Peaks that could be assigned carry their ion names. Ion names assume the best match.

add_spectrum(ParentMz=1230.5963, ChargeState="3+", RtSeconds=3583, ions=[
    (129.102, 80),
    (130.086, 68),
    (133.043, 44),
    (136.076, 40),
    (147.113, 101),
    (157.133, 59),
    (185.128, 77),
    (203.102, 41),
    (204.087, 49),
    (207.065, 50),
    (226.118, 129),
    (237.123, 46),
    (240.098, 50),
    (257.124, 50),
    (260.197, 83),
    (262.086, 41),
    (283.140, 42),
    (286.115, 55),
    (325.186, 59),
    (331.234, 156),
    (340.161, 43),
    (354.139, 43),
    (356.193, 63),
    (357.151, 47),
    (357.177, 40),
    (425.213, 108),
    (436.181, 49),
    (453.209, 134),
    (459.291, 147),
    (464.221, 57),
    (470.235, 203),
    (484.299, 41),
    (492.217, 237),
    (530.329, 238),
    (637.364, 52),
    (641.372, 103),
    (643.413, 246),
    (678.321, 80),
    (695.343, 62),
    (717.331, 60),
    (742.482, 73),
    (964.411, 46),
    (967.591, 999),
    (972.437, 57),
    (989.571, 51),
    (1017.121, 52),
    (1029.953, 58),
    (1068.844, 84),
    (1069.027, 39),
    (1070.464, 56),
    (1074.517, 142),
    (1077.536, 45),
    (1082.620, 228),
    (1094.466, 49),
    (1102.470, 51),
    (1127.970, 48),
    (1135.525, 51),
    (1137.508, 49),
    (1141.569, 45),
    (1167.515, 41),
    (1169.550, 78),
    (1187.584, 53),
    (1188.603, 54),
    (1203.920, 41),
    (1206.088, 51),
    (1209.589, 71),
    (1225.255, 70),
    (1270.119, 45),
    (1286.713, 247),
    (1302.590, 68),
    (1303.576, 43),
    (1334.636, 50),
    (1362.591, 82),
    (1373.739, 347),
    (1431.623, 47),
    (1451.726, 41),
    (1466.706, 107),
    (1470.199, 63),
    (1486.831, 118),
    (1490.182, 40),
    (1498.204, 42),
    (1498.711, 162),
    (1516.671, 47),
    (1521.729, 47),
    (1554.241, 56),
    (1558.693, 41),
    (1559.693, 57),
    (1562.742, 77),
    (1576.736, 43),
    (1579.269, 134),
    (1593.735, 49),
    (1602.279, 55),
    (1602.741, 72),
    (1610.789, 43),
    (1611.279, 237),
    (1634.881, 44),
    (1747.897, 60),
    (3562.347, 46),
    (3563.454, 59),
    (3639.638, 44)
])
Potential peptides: no peptide assigned

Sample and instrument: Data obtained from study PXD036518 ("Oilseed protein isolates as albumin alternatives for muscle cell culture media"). Conditions of this sample: organism: Brassica napus; material: rapeseed protein isolate; extract: alkaline extraction, acid precipitation, soluble at pH 7.2, ultrafiltration 3 kDa. Enzyme used for proteolysis: trypsin. Spectra from Orbitrap Exploris 480, fragmentation method HCD.